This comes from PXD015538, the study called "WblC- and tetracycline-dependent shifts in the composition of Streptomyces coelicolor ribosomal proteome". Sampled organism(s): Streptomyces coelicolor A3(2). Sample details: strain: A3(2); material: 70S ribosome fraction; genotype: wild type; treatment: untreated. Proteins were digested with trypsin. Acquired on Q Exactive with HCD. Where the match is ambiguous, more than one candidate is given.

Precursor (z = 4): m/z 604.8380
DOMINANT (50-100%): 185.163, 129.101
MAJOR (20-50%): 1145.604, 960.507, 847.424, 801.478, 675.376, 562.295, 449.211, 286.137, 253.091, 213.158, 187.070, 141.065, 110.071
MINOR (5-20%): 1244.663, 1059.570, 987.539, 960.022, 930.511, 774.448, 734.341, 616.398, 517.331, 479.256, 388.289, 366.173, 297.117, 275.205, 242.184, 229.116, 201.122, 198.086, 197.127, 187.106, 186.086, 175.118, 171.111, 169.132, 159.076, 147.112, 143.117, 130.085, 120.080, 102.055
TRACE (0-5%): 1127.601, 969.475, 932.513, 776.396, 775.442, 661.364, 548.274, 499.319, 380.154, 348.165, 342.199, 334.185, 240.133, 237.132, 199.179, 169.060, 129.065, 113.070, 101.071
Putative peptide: IVADVPVHDLLVGTGEGQVELKK
ID confidence: high, 99%
Chemical formula: C108H182N28O34
Mass error: -6.0 ppm
Share of listed intensity explained: 60%
Backbone bonds with an ion: 13 of 22
Protein's organism: Streptomyces coelicolor
Precursor neutral mass: 2415.323 Da
Order taken from the database: I1-V2, A3-V5, P6-L10, G13-T14, G17-Q18
Annotation:
101.07  immonium Q
102.06  immonium E
110.07  immonium H
129.10  y1-H2O
130.09  y1-NH3
147.11  y1
185.16  a2
213.16  b2
275.21  y2
286.14  internal-VAD
334.19  internal-PVH
342.20  internal-DLL
366.17  internal-HDL
388.29  y3
449.21  internal-PVHD
479.26  internal-HDLL
499.32  y4-H2O
517.33  y4
562.30  internal-PVHDL
616.40  y5
675.38  internal-PVHDLL
801.48  y7
930.51  y8
960.02  y18++
987.54  y9
1059.57  b10
1127.60  y11-H2O
1145.60  y11
1244.66  y12